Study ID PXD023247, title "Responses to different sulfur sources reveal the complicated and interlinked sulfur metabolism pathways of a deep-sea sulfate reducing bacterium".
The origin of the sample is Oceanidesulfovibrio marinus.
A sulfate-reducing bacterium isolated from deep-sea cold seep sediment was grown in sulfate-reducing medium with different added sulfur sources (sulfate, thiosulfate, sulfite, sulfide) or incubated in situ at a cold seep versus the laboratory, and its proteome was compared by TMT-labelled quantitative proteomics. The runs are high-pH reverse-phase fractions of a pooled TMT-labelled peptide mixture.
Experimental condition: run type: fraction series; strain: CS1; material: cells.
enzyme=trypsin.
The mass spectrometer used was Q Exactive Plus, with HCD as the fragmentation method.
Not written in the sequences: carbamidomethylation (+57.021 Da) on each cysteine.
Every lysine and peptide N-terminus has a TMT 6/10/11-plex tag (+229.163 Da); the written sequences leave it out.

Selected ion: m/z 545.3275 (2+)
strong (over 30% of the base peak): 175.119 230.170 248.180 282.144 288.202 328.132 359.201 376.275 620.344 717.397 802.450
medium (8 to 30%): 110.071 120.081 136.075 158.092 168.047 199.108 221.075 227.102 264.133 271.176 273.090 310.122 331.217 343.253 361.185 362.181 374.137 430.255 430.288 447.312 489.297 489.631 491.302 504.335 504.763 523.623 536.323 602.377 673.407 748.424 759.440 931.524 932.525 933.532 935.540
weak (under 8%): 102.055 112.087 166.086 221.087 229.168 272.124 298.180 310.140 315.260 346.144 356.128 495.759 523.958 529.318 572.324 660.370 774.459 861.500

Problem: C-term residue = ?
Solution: Arginine, i.e. R.

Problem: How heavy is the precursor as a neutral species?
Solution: It is 1088.640 Da, since (m/z − 1.00728) × 2 gives that value.

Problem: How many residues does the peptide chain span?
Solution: Its length is 8 residues.

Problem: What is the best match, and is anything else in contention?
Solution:
- TVTAAELR	99%

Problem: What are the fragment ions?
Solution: 175.12 -> y1, 288.20 -> y2, 660.37 -> y6, 759.44 -> y7, 331.22 -> b1, 430.29 -> b2, 673.41 -> b5, 802.45 -> b6, 158.09 -> y1-NH3, 271.18 -> y2-NH3, 774.46 -> a6, 536.32 -> parent-H2O++, 272.12 -> AAE internal, 102.06 -> imm. E, 112.09 -> imm. R-NH3, 230.17 -> tag ion

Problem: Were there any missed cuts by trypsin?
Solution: Missed sites: 0.